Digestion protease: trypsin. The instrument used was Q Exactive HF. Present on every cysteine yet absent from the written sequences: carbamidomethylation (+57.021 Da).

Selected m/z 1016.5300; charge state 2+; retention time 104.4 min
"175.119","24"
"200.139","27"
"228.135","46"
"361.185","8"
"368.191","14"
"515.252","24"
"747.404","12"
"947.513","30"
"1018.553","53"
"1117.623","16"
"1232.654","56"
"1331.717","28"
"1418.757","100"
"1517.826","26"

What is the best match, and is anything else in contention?
NLSAEVSVDVATVTTALGER [0.99]

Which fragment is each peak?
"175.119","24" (y1)
"200.139","27" (a2)
"228.135","46" (b2)
"361.185","8" (y3)
"368.191","14" (b4-H2O)
"515.252","24" (b5)
"747.404","12" (y7)
"947.513","30" (y9)
"1018.553","53" (y10)
"1117.623","16" (y11)
"1232.654","56" (y12)
"1331.717","28" (y13)
"1418.757","100" (y14)
"1517.826","26" (y15)